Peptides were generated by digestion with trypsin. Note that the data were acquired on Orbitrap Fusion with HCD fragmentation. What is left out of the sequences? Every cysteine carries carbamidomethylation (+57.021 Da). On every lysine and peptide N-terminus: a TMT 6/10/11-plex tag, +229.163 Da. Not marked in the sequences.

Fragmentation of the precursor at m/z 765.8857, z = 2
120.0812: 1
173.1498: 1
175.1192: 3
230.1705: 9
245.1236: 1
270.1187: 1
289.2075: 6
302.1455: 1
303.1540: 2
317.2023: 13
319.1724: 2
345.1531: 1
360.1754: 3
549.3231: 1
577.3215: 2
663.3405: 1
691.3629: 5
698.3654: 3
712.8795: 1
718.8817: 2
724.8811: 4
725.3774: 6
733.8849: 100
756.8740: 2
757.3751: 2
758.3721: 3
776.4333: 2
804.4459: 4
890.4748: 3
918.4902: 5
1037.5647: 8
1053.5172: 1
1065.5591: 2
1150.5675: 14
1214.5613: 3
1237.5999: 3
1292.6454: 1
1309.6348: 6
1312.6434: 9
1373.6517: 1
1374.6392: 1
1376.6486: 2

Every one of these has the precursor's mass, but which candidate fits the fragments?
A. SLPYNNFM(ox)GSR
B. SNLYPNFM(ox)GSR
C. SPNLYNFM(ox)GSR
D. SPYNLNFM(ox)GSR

D (SPYNLNFM(ox)GSR). Matched b and y ions by option: 7 for A, 7 for B, 7 for C and 9 for D.

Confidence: 99%
Peak assignments: 733.8849 precursor-CH4SO++; 1150.5675 y10-CH4SO; 317.2023 b1; 230.1705 whole tag; 1037.5647 a7; 289.2075 a1; 918.4902 b6; 691.3629 b4; 804.4459 b5; 1214.5613 y10; 175.1192 y1; 1065.5591 b7; 757.3751 precursor-NH3++; 577.3215 b3; 756.8740 precursor-H2O++; 319.1724 y3; 549.3231 a3; 245.1236 y2-NH3; 302.1455 y3-NH3; 1292.6454 b10-CH4SO; 120.0812 immonium F; 1053.5172 y9-CH4SO